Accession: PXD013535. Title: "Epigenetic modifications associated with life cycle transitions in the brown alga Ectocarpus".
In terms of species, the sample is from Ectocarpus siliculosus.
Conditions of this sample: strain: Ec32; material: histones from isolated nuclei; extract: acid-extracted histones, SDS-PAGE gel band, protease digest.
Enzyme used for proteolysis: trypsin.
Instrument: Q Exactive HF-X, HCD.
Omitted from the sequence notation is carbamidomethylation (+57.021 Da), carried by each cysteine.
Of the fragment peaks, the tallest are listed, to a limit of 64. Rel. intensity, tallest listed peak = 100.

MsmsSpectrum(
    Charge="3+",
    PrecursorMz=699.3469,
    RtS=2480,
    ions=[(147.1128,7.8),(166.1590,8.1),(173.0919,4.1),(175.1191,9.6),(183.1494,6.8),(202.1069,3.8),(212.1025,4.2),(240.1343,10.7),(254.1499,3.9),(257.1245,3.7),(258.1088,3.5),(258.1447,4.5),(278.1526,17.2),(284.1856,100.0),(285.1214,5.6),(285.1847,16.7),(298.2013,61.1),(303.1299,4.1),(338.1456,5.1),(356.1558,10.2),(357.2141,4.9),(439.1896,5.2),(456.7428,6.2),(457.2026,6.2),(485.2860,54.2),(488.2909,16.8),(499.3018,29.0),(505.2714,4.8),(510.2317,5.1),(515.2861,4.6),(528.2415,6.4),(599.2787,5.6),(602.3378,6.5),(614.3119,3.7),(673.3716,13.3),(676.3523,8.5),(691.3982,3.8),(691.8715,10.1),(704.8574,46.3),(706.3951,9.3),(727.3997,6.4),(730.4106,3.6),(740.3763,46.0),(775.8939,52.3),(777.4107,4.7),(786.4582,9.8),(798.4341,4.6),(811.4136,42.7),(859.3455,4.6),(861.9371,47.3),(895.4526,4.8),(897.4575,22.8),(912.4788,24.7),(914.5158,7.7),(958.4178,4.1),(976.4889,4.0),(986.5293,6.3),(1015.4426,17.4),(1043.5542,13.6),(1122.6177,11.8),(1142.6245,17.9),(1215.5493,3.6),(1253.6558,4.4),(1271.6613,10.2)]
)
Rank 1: GSGTATAAAGGGAGEWAPPRPTR
P(correct): 0.90
Modified residues: none; Formula: C88H138N30O30; Precursor error: -0.3 ppm; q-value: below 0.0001; Source protein: HTH La-type RNA-binding domain-containing protein (Esi_0314_0021, D8LL21); Protein's organism: Ectocarpus siliculosus
Fragment matches: {"775.8939": "y16^2+", "861.9371": "y18^2+", "704.8574": "y14^2+", "740.3763": "y15^2+", "811.4136": "y17^2+", "897.4575": "y19^2+", "356.1558": "b5-H2O", "175.1191": "y1", "706.3951": "y6-NH3", "676.3523": "y13^2+", "528.2415": "b7-H2O", "457.2026": "b6-H2O", "285.1214": "b4-H2O", "599.2787": "b8-H2O", "303.1299": "b4", "976.4889": "y21^2+", "257.1245": "internal AAGG", "258.1088": "internal AGE"}